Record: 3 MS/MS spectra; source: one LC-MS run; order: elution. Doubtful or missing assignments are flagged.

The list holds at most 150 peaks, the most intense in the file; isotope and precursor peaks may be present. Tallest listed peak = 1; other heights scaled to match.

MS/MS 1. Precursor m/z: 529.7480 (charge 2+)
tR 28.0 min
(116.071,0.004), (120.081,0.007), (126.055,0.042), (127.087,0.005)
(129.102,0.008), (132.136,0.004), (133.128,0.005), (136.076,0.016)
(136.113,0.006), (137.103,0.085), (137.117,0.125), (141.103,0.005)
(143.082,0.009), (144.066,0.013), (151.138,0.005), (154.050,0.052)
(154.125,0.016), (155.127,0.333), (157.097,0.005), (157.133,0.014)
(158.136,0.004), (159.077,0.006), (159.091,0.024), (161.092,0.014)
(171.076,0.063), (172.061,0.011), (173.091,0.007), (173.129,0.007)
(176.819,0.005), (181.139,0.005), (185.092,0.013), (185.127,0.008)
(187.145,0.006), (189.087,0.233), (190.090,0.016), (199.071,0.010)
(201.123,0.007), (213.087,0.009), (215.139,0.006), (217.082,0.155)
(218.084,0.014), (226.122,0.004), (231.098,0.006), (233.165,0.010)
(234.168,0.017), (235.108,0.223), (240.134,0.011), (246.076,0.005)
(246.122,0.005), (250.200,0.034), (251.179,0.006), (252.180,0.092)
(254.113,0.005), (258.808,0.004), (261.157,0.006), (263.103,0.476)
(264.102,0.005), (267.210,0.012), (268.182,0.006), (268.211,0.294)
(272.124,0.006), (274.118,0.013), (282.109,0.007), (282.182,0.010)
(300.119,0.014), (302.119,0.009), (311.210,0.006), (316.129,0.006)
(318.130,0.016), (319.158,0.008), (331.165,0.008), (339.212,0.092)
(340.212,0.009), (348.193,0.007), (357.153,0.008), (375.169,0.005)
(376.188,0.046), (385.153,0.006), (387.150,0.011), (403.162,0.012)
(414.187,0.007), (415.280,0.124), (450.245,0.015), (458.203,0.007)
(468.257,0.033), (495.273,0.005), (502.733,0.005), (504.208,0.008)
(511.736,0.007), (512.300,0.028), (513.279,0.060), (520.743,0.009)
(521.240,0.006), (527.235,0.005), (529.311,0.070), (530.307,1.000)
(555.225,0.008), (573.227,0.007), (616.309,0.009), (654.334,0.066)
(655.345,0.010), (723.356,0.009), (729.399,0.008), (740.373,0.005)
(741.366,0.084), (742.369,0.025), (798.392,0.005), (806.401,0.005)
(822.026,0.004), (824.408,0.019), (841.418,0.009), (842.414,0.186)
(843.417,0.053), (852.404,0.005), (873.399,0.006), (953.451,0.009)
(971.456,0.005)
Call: SETSWESPK(+8)
Probability correct: 0.99
Fragment ions:
m/z 155.13: y1
m/z 252.18: y2
m/z 339.21: y3
m/z 468.26: y4
m/z 654.33: y5
m/z 741.37: y6
m/z 842.41: y7
m/z 971.46: y8
m/z 217.08: b2
m/z 318.13: b3
m/z 137.12: y1-18
m/z 234.17: y2-18
m/z 450.25: y4-18
m/z 319.16: y5-17^2
m/z 723.36: y6-18
m/z 824.41: y7-18
m/z 953.45: y8-18
m/z 199.07: b2-18
m/z 300.12: b3-18
m/z 387.15: b4-18
m/z 573.23: b5-18
m/z 189.09: a2
m/z 520.74: precursor-18^2
m/z 357.15: int TSW-18
m/z 375.17: int TSW
m/z 385.15: int SWE-18
m/z 403.16: int SWE
m/z 504.21: int ETSW
m/z 159.09: Imm-W
m/z 190.09: a2 13C
m/z 218.08: b2 13C
m/z 340.21: y3 13C
m/z 521.24: precursor-18^2 13C
m/z 742.37: y6 13C
m/z 843.42: y7 13C

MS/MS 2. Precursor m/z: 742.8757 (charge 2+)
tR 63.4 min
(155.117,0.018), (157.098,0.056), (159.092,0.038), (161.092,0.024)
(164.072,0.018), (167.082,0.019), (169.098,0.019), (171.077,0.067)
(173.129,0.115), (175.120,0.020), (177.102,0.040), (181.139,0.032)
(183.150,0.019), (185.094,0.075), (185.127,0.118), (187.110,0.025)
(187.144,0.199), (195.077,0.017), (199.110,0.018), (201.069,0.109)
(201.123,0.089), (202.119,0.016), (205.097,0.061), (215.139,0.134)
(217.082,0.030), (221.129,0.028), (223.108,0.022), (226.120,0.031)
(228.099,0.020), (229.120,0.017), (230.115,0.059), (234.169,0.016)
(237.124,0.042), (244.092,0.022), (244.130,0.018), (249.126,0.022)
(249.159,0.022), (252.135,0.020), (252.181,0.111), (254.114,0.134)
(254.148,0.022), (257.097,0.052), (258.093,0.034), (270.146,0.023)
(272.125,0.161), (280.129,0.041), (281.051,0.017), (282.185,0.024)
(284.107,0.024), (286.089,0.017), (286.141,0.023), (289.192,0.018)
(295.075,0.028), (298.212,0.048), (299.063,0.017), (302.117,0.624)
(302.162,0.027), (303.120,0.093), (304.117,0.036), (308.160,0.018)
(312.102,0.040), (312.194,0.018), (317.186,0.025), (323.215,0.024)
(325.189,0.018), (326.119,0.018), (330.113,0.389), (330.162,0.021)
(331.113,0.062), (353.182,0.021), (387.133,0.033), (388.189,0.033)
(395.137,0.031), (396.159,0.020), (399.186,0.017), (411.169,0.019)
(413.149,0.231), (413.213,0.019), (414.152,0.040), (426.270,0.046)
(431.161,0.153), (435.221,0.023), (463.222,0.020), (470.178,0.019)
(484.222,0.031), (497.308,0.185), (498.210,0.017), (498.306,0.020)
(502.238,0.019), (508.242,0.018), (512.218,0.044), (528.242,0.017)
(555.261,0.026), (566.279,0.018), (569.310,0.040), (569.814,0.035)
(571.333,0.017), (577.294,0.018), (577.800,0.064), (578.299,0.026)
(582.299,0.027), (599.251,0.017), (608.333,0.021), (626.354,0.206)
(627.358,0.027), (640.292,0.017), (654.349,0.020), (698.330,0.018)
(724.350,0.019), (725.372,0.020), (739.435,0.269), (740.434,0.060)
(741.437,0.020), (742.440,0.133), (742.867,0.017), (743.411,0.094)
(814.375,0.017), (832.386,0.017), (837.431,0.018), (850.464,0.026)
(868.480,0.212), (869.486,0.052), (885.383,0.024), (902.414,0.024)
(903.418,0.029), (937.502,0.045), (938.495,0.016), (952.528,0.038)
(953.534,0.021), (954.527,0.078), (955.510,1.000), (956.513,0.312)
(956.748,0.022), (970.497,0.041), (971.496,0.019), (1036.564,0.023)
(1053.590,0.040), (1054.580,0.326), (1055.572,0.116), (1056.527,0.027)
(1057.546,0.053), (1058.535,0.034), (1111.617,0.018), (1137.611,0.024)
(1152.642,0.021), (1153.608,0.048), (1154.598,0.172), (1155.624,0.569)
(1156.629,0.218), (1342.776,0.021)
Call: TC[+125.0477]TVSELEAQLR[+10.0083]
Probability correct: 0.90
Fragment ions:
m/z 185.13: y1
m/z 298.21: y2
m/z 426.27: y3
m/z 497.31: y4
m/z 626.35: y5
m/z 739.44: y6
m/z 868.48: y7
m/z 955.51: y8
m/z 1054.58: y9
m/z 1155.62: y10
m/z 330.11: b2
m/z 431.16: b3
m/z 850.46: y7-18
m/z 937.50: y8-18
m/z 1036.56: y9-18
m/z 1137.61: y10-18
m/z 569.31: y10-18^2
m/z 312.10: b2-18
m/z 413.15: b3-18
m/z 512.22: b4-18
m/z 599.25: b5-18
m/z 302.12: a2
m/z 742.87: precursor^2
m/z 169.10: int VS-18
m/z 173.13: int TV-28
m/z 187.11: int VS
m/z 201.12: int TV
m/z 217.08: int SE
m/z 303.12: a2 13C
m/z 331.11: b2 13C
m/z 414.15: b3-18 13C
m/z 569.81: y10-18^2 13C
m/z 627.36: y5 13C
m/z 740.43: y6 13C
m/z 741.44: y6 13C2
m/z 869.49: y7 13C
m/z 956.51: y8 13C
m/z 1156.63: y10 13C

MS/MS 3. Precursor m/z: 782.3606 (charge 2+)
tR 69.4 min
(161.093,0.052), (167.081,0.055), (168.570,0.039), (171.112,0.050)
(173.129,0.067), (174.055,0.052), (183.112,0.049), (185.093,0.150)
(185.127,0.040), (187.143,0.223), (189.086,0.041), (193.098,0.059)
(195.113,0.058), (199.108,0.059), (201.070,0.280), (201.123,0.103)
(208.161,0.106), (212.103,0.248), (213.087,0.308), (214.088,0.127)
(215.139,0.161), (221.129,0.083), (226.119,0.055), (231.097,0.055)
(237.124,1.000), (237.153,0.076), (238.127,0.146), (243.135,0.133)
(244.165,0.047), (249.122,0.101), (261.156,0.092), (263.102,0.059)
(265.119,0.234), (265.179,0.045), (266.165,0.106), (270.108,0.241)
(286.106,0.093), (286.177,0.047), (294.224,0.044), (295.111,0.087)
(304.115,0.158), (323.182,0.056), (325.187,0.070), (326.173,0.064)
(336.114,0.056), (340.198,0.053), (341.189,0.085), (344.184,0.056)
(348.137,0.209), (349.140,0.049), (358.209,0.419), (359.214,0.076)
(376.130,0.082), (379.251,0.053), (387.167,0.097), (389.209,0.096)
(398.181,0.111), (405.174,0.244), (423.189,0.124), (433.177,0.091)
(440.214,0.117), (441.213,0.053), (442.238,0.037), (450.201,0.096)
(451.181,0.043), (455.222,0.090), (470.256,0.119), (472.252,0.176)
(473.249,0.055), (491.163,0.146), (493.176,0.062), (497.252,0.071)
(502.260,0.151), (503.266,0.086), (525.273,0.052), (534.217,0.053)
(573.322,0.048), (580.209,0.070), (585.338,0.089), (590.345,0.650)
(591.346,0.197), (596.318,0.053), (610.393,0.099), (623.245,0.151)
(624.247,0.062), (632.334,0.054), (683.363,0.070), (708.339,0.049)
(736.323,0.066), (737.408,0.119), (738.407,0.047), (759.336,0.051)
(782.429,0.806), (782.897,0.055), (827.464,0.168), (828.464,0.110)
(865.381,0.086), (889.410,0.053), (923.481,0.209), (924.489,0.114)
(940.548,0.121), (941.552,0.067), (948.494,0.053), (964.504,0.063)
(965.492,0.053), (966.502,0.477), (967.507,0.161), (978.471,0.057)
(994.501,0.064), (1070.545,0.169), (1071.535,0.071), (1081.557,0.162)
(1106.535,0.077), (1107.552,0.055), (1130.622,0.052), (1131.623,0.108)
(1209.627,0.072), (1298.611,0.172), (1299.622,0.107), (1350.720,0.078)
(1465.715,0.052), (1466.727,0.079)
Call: TSDFM(ox)PWNVFDGK(+4)
Probability correct: 0.80
Competing matches: another sequence or form (prob. 0.20)
Fragment ions:
m/z 208.16: y2
m/z 470.26: y4
m/z 683.36: y6
m/z 966.50: y8
m/z 189.09: b2
m/z 304.12: b3
m/z 451.18: b4
m/z 948.49: y8-18
m/z 286.11: b3-18
m/z 433.18: b4-18
m/z 580.21: b5-18
m/z 161.09: a2
m/z 423.19: a4
m/z 967.51: y8 13C

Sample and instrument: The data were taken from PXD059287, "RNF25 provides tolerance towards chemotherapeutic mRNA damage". Derived from Homo sapiens. SILAC HAP1 lysates (RIPA, 500 mM NaCl, sonication) pooled 1:1:1, acetone precipitated, trypsin digested; diGly antibody or TiO2 enrichment, SCX fractionation, StageTips; nanoLC C18 55 cm, DDA top15 HCD on Orbitrap. Proteolysis was carried out with trypsin. Spectra from Q Exactive Plus, fragmentation method HCD.